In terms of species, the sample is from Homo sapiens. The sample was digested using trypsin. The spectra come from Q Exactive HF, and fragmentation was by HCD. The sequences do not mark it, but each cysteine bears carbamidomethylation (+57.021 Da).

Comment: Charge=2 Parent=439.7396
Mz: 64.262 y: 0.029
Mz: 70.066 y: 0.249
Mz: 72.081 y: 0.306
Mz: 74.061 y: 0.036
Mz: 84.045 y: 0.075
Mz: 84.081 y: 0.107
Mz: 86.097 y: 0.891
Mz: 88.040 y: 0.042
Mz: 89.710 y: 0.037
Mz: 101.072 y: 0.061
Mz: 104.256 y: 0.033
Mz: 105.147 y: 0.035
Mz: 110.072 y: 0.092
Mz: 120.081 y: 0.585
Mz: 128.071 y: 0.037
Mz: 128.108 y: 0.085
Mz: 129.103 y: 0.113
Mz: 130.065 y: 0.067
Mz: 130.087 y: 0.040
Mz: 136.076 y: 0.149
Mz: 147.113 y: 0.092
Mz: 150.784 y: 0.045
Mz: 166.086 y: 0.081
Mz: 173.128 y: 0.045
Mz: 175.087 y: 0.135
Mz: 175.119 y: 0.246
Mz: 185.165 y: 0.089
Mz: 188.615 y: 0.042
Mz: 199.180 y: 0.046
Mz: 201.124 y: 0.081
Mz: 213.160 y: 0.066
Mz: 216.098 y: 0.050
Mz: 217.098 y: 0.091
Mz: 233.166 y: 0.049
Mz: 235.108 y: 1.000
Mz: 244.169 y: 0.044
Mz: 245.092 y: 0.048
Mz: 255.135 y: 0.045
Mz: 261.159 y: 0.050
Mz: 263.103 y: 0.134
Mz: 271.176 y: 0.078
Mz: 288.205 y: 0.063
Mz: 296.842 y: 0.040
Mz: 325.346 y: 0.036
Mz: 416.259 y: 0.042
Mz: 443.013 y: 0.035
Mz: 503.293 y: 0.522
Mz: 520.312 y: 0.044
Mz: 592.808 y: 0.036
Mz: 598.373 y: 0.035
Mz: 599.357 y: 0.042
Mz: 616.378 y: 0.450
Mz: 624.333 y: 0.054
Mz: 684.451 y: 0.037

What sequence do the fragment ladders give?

The precursor's neutral mass is 877.465 Da, given m/z 439.7396 and charge 2+.

The y series is read from the C-terminus and starts from water plus a proton (19.018):
y1 175.119: +156.101 = R
y2 288.205: +113.086 = L/I
y3 416.259: +128.054 = Q
y4 503.293: +87.034 = S
y5 616.378: +113.085 = L/I
Last y -> MH+ (whole peptide): 262.09 = a gap consistent with D + F, or M + M

Reading, N- to C-terminus: [gap 262.09]LSQLR (unresolved stretches are given as masses). Any L could be I.

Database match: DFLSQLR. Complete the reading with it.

DF weighs 262.095, for the gap of 262.09.
Whole peptide: calculated 877.466 Da, measured 877.465.

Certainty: 0.98
Fragment annotation:
m/z 84.045: imm. Q-NH3
m/z 86.097: imm. L/I
m/z 88.040: a1
m/z 101.072: imm. Q
m/z 120.081: imm. F
m/z 173.128: int(LS-CO)
m/z 175.119: y1
m/z 201.124: int(LS)
m/z 216.098: int(SQ)
m/z 233.166: int(FL-CO)
m/z 235.108: a2
m/z 245.092: b2-H2O
m/z 261.159: int(FL)
m/z 263.103: b2
m/z 271.176: y2-NH3
m/z 288.205: y2
m/z 416.259: y3
m/z 503.293: y4
m/z 598.373: y5-H2O
m/z 599.357: y5-NH3
m/z 616.378: y5